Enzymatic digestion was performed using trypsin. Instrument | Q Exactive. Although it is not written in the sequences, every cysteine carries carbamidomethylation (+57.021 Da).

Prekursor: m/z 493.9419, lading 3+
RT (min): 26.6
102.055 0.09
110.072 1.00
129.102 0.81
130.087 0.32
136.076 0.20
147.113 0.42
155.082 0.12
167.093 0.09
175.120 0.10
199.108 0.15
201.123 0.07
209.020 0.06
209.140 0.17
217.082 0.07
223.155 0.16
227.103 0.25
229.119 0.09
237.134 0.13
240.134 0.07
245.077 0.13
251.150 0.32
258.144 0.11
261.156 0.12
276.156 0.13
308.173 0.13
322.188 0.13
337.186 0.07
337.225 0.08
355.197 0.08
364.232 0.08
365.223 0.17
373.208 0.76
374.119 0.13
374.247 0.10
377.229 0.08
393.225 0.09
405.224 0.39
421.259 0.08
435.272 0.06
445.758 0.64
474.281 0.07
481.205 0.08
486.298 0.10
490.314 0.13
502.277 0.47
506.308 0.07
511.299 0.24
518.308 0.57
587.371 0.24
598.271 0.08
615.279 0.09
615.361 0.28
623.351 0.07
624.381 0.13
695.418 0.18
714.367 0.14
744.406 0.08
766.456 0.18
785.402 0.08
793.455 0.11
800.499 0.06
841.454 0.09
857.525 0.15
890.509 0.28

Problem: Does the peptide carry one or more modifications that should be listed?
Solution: Negative.

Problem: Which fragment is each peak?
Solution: 110.072 imm. H, 129.102 y(1)-H2O, 147.113 y(1), 130.087 y(1)-NH3, 511.299 y(4), 766.456 y(7), 695.418 y(6), 714.367 b(6), 322.188 internal-ALH, 374.119 internal-DEE, 624.381 y(5), 261.156 y(2), 102.055 imm. E, 393.225 internal-AALH, 785.402 b(7), 598.271 b(5)-NH3, 364.232 internal-LHL, 435.272 internal-ALHL

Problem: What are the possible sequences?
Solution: KLDEEVAALHLNK (99%)

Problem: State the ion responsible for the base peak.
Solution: You are looking at imm. H at m/z 110.072, which corresponds to the immonium ion of histidine.